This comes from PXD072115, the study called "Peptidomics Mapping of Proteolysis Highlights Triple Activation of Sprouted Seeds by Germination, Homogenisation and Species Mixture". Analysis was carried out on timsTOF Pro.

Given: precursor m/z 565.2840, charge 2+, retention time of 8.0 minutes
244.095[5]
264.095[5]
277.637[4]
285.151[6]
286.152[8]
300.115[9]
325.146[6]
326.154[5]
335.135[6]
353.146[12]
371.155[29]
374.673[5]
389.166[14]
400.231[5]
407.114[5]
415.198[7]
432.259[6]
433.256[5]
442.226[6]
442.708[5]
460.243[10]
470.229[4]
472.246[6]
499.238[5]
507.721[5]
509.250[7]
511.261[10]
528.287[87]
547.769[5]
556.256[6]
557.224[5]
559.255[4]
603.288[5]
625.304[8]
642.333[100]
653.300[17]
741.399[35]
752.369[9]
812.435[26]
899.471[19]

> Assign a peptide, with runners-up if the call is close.
ETSAVNPQQR - 99%

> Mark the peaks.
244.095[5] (?)
264.095[5] (?)
277.637[4] (?)
285.151[6] (?)
286.152[8] (y2-NH3)
300.115[9] (b3-H2O)
325.146[6] (?)
326.154[5] (?)
335.135[6] (?)
353.146[12] (?)
371.155[29] (b4-H2O)
374.673[5] (?)
389.166[14] (b4)
400.231[5] (?)
407.114[5] (?)
415.198[7] (?)
432.259[6] (?)
433.256[5] (?)
442.226[6] (?)
442.708[5] (?)
460.243[10] (?)
470.229[4] (?)
472.246[6] (?)
499.238[5] (?)
507.721[5] (?)
509.250[7] (?)
511.261[10] (y4-NH3)
528.287[87] (y4)
547.769[5] (?)
556.256[6] (?)
557.224[5] (?)
559.255[4] (?)
603.288[5] (?)
625.304[8] (y5-NH3)
642.333[100] (y5)
653.300[17] (?)
741.399[35] (y6)
752.369[9] (?)
812.435[26] (y7)
899.471[19] (y8)

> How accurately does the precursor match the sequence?
Theory gives m/z 565.2835; the error is then +1.0 ppm.